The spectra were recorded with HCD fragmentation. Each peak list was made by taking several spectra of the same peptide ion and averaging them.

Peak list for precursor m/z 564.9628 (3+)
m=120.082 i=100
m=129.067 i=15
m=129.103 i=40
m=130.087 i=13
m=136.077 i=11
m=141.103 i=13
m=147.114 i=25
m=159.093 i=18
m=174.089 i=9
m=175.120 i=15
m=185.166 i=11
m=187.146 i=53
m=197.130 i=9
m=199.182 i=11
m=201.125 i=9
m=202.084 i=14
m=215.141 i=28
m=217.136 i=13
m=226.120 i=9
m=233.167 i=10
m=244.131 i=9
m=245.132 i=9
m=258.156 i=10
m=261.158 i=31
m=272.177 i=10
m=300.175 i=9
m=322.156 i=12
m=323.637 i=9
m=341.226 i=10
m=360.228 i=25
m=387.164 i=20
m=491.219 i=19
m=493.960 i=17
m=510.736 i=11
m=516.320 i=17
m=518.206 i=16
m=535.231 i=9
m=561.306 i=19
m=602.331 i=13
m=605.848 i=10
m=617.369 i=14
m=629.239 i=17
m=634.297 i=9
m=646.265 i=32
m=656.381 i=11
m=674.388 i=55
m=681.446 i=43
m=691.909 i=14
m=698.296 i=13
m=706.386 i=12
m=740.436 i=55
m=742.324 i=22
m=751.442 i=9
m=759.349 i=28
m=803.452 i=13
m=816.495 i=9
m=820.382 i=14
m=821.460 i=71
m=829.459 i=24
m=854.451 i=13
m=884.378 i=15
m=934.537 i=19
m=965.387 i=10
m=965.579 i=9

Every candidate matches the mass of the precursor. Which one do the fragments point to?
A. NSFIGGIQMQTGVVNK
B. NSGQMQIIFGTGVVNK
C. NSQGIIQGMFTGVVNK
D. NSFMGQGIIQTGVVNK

B, peptide NSGQMQIIFGTGVVNK. Ion types: b and y; matched: 6 for A, 13 for B, 7 for C and 6 for D.

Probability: 0.99
Peak assignments: 120.082 immonium F, 129.103 y1-H2O, 130.087 y1-NH3, 147.114 y1, 174.089 a2, 202.084 b2, 244.131 y2-NH3, 261.158 y2, 360.228 y3, 387.164 b4, 516.320 y5, 518.206 b5, 617.369 y6, 629.239 b6-NH3, 646.265 b6, 656.381 y7-H2O, 674.388 y7, 742.324 b7-NH3, 759.349 b7, 803.452 y8-H2O, 821.460 y8, 934.537 y9